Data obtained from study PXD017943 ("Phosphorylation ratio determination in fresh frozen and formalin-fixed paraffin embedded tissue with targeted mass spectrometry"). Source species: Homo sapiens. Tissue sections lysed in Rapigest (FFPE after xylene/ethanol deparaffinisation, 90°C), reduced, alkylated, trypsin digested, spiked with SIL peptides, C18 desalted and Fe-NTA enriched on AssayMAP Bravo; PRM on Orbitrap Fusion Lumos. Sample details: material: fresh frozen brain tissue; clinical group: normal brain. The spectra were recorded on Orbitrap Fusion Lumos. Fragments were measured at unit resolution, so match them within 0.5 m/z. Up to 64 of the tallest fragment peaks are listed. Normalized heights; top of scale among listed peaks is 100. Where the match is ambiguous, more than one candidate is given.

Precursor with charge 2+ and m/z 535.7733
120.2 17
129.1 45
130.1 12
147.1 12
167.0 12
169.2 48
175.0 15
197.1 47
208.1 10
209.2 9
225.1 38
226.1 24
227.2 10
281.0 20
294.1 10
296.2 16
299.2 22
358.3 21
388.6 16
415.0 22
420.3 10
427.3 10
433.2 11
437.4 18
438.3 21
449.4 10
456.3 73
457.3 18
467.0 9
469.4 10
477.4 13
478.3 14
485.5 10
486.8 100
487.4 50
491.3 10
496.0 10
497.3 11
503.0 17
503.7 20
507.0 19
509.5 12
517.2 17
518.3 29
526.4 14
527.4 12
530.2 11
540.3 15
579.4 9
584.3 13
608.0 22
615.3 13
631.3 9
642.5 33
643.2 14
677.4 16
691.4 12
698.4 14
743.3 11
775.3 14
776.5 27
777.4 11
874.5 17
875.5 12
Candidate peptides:
1. VPVS[Phospho]TGRFK (80%)
2. VPVST[Phospho]GRFK (15%)
The site of the modification is ambiguous.
Source protein: Epiplakin (EPPK1, P58107); Organism: Homo sapiens; Measured neutral mass: 1069.532 Da
Matched peaks, taking the likeliest candidate: immonium F 120.2, y_1-18 129.1, y_1 147.1, a_2 169.2, b_2 197.1, y_2 294.1, b_3 296.2, y_3-17 433.2, prec-98^2 486.8, y_4 507.0, y_6-98 677.4, y_6 775.3, y_7-98 776.5, y_7 874.5, y_7 13C 875.5